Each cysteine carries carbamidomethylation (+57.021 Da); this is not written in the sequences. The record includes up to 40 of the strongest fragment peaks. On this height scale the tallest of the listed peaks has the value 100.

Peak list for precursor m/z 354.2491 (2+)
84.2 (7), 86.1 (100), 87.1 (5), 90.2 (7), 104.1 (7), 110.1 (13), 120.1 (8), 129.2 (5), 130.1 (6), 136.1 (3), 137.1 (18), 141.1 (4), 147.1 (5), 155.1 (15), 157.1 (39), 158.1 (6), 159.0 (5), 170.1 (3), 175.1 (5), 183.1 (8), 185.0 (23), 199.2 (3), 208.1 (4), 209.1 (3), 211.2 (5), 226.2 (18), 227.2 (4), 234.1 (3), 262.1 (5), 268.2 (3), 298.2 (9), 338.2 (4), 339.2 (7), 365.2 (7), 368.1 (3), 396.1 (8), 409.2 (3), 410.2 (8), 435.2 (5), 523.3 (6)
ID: ALLALAK[Label:13C(6)15N(2)]
Confidence in the match: very high
Modified residues: a heavy SILAC label on K7 | Theoretical neutral mass: 706.4833 Da | Precursor error: +0.5 ppm | Explained intensity: 62% | Backbone bonds with an ion: 5 of 6 | Order taken from the database: A1-L2
Fragment matches: 155.1 y1+, 226.2 y2+, 339.2 y3+, 410.2 y4+, 523.3 y5+, 185.0 b2+, 298.2 b3+, 137.1 y1-H2O+, 208.1 y2-H2O+, 157.1 a2+, 86.1 Imm-L/I

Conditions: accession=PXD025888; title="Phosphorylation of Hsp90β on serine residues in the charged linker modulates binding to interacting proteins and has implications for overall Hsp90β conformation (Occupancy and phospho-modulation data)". Sample from Homo sapiens. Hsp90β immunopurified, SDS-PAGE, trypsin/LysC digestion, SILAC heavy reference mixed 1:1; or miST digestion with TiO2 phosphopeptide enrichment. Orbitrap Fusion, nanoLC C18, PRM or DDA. Instrument: Orbitrap Fusion. Fragment tolerance: 0.5 m/z.